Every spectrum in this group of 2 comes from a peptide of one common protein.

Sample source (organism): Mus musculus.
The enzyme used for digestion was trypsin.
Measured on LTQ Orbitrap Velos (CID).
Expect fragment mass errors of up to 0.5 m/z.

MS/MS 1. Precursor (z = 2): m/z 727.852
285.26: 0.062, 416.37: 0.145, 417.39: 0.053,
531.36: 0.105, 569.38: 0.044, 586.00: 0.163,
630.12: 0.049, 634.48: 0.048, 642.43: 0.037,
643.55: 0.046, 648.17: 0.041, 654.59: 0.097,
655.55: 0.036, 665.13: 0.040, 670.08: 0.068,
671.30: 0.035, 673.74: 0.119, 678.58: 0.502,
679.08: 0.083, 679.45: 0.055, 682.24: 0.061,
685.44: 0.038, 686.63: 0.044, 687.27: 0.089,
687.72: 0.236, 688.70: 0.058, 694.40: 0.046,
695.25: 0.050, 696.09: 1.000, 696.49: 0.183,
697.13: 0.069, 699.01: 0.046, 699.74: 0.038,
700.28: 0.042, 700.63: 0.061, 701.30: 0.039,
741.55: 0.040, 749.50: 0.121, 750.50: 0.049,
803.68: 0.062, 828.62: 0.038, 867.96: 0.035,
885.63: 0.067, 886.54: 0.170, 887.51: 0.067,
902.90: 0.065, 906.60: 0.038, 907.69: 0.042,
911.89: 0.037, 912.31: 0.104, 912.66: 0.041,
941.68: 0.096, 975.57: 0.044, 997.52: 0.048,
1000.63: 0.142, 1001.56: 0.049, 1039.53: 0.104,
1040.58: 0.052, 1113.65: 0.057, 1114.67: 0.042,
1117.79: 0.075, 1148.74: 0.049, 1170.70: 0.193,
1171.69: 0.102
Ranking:
* M[Oxidation]HGLNHAFDQLR, probability 0.99
Assigned peaks:
y5: 678.58
y10: 1170.70
y7: 886.54
y10++: 586.00
y3: 416.37
y8: 1000.63
y6: 749.50
y4: 531.36
b9: 1039.53
y10 iso1: 1171.69
y11++: 654.59
y7 iso1: 887.51
b2: 285.26
y9: 1113.65
y3 iso1: 417.39
b9 iso1: 1040.58
y8 iso1: 1001.56
y6 iso1: 750.50
b5: 569.38
y9 iso1: 1114.67

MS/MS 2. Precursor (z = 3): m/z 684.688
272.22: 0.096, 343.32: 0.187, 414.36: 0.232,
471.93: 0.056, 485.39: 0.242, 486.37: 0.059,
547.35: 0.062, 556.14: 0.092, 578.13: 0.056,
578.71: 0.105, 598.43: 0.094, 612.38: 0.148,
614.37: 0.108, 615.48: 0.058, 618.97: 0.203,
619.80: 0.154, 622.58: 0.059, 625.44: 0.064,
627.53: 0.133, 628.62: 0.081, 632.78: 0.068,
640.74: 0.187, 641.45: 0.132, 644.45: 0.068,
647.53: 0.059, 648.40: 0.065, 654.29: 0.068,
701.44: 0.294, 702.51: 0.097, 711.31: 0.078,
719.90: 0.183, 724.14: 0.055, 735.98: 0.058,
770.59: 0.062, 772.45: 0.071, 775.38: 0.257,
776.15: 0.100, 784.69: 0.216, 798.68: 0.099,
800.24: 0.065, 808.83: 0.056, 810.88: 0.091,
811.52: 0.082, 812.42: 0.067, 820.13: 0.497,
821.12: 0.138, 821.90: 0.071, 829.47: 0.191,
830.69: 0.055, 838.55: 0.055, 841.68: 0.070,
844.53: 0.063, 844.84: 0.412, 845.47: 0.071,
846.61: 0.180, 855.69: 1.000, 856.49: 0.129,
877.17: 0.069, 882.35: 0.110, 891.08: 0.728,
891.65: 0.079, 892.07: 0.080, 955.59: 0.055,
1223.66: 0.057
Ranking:
* AAQYLLHSPELGASEAAAPR, probability 0.99
Assigned peaks:
b17++: 855.69
b18++: 891.08
b16++: 820.13
y7: 701.44
b15-H2O++: 775.38
y5: 485.39
y4: 414.36
b15++: 784.69
y9: 829.47
y3: 343.32
b12++: 640.74
b14++: 719.90
b17-H2O++: 846.61
b11++: 612.38
y6: 614.37
y7 iso1: 702.51
y2: 272.22
b10++: 556.14
y8: 772.45
b5: 547.35
y5 iso1: 486.37
y6 iso1: 615.48
b11: 1223.66
y10++: 471.93
y18++: 955.59

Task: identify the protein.
Transcription factor Atoh1 (Atoh1, P48985).

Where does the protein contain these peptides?
AAQYLLHSPELGASEAAAPR (75-94), MHGLNHAFDQLR (169-180).

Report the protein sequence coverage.
32/351 residues (9%).